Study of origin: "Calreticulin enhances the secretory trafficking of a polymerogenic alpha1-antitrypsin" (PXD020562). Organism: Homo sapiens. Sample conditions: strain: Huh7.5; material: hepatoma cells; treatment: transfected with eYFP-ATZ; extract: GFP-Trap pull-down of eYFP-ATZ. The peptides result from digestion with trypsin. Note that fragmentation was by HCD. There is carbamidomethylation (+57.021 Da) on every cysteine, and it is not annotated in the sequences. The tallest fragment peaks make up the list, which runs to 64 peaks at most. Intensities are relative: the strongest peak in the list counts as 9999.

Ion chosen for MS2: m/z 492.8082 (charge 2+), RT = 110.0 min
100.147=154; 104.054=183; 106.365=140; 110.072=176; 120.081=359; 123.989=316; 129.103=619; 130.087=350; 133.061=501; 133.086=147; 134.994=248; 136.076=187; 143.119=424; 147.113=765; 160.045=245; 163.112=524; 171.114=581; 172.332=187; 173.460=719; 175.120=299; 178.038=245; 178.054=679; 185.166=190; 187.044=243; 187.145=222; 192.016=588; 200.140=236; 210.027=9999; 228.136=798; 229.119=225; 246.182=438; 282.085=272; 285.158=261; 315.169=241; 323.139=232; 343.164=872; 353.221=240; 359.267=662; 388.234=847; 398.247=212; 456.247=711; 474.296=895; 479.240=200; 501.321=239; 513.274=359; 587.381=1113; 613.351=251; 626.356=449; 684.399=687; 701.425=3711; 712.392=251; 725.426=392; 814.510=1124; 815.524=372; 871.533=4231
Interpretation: LGLNDILVK [very high]
Modifications: none | Theoretical neutral mass: 983.6015 Da | Source protein: Stonin-2 (STON2, Q8WXE9) | Organism: Homo sapiens | Observed mass: 983.602 Da | Order not fixed by the main ion series: none
Interpreted peaks: 147.113 = y1 +K; 246.182 = y2 +V; 359.267 = y3 +L; 587.381 = y5 +DI; 701.425 = y6 +N; 814.510 = y7 +L; 871.533 = y8 +G; 171.114 = b2 +LG; 398.247 = b4 +LN; 513.274 = b5 +D; 626.356 = b6 +I; 129.103 = y1-H2O; 130.087 = y1-NH3; 684.399 = y6-NH3; 143.119 = a2; 285.158 = int(GLN); 343.164 = int(LND); 456.247 = int(LNDI)